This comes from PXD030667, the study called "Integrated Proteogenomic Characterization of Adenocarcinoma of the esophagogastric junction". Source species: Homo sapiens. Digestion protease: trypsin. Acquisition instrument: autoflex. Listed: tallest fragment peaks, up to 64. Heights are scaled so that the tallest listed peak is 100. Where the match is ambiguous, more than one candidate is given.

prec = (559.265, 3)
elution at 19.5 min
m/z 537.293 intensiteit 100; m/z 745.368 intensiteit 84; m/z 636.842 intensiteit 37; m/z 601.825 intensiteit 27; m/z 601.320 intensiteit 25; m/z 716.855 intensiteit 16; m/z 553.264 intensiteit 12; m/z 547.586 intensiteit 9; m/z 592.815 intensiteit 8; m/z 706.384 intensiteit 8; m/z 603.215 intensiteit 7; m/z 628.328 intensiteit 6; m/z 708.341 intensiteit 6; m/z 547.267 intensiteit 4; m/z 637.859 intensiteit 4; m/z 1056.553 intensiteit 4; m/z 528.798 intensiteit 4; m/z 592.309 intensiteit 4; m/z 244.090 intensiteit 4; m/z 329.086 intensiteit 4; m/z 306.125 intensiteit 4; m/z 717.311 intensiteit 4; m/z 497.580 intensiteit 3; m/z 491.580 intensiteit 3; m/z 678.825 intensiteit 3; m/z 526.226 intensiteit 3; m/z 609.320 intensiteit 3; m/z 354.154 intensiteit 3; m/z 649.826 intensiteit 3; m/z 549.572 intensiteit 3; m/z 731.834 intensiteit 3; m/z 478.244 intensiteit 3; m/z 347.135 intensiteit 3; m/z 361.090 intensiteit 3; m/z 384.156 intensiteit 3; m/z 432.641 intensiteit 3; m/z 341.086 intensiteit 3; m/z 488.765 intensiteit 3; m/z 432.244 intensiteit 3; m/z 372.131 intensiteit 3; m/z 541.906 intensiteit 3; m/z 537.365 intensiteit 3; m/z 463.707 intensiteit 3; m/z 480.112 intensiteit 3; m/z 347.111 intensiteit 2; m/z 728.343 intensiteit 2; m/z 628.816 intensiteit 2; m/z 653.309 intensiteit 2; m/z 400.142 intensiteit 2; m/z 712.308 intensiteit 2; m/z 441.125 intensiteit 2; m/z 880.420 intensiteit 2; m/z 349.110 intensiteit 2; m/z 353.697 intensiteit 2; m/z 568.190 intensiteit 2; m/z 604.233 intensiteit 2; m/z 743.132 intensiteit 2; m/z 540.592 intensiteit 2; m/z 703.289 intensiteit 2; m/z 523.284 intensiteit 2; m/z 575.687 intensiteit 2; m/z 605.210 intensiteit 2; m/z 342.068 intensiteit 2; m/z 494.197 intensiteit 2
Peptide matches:
- GEGC[+57.0215]AQPNRPGIYTR: near certain, 99%
Explained intensity: 72%
Backbone bonds with an ion: 7 of 14
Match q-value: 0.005
Stretches of unproven order: G1-E2, N8-R9, P10-R15
Marked peaks: 244.090: b3, 353.697: y6++, 488.765: y8++, 537.293: y9++, 553.264: parent-H2O+++, 592.309: y5-NH3, 592.815: y10-NH3++, 601.320: y10++, 601.825: y10++ M+1, 603.215: b6, 628.328: y11-NH3++, 636.842: y11++, 706.384: y6, 708.341: y12-NH3++, 716.855: y12++, 745.368: y13++, 1056.553: y9-NH3